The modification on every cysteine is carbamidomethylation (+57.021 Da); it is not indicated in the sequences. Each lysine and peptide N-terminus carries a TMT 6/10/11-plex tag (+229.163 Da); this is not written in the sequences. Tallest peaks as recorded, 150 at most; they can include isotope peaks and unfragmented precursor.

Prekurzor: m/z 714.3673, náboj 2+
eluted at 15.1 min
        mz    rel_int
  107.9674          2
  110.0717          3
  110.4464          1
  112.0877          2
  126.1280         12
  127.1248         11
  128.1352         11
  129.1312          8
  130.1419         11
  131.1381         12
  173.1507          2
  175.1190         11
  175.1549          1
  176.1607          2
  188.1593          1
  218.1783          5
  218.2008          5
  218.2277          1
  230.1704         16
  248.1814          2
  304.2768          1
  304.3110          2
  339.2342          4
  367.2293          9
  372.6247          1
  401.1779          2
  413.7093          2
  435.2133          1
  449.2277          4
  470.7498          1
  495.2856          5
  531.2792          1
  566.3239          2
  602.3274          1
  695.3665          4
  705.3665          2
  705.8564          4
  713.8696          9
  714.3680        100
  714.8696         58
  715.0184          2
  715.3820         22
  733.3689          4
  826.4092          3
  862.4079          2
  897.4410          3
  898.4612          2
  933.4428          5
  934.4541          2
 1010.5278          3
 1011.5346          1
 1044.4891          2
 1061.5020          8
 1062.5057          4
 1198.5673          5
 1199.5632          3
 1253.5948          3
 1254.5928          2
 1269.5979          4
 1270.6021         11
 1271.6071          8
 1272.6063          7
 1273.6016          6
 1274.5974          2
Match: HQAEMALNER - 99%
PTMs: only the fixed ones
Formula: C56[13C]4H99N18[15N]O19S
Monoisotopic mass: 1426.7190 Da
Precursor error: +0.7 ppm
Explained intensity: 75%
Cleavages seen: 8 of 9
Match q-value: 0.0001
Protein match: Cytoplasmic protein (Nck1, A0A9K3Y859)
Residues: 290-299
Observed mass: 1426.720 Da
Annotation:
110.0717	imm H
112.0877	imm R-NH3
126.1280	tag reporter
127.1248	tag reporter
128.1352	tag reporter
129.1312	tag reporter
130.1419	tag reporter
131.1381	tag reporter
175.1190	y1
230.1704	tag ion
339.2342	a1
367.2293	b1
401.1779	y3-NH3
413.7093	b5++
449.2277	b6++
495.2856	b2
531.2792	y4
566.3239	b3
602.3274	y5
695.3665	b4
705.3665	parent-H2O++
705.8564	parent-NH3++
714.3680	parent++
714.8696	parent++ isotope
733.3689	y6
826.4092	b5
862.4079	y7
897.4410	b6
933.4428	y8
934.4541	y8 isotope
1010.5278	b7
1011.5346	b7 isotope
1044.4891	y9-NH3
1061.5020	y9
1062.5057	y9 isotope
1253.5948	b9
1254.5928	b9 isotope

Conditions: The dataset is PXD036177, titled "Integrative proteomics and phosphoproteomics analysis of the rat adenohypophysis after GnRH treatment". Taxon: Rattus norvegicus. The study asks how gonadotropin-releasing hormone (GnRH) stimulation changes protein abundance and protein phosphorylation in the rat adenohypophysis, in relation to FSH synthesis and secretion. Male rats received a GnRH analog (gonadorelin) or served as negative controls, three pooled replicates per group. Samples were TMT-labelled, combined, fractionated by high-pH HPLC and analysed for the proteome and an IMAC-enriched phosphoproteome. Recorded for this sample: material: adenohypophysis; multiplexed conditions: negative control and GnRH (gonadorelin) treated. Protein digestion was performed with trypsin. Spectra from Q Exactive HF, fragmentation method HCD.